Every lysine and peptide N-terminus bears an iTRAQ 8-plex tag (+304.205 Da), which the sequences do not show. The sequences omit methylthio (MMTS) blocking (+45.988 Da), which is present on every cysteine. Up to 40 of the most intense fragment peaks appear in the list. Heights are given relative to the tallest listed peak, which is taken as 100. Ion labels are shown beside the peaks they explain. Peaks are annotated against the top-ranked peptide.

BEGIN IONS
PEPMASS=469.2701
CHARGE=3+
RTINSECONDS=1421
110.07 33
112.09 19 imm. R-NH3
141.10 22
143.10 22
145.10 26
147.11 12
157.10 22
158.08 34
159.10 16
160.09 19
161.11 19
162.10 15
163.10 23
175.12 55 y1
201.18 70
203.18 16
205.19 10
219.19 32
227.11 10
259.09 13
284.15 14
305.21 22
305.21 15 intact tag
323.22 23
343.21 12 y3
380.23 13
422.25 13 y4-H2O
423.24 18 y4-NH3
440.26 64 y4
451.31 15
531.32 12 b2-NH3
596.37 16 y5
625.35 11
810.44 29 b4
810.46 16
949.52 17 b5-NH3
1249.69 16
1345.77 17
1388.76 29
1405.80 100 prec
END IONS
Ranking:
#1 SRFDRPPAR - near certain
Modified residues: only the fixed ones | Chemical formula: C54[13C]7H100N21[15N]O16 | Intensity explained: 39% | Cleavages seen: 4 of 8 | Protein match: Serine/arginine-rich splicing factor 7 (SRSF7, Q16629) | Residues: 89-97

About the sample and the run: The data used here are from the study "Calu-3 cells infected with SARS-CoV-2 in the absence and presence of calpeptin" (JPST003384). Species of origin: Homo sapiens. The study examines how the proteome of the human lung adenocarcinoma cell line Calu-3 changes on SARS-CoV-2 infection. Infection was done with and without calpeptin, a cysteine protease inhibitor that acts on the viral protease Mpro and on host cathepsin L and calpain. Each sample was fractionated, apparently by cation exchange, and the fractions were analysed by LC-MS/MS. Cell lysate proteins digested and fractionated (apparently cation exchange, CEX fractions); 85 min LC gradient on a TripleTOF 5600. The sample: strain: Calu-3; material: cells. Proteolysis: trypsin. The experiment used TripleTOF 5600 as its mass spectrometer.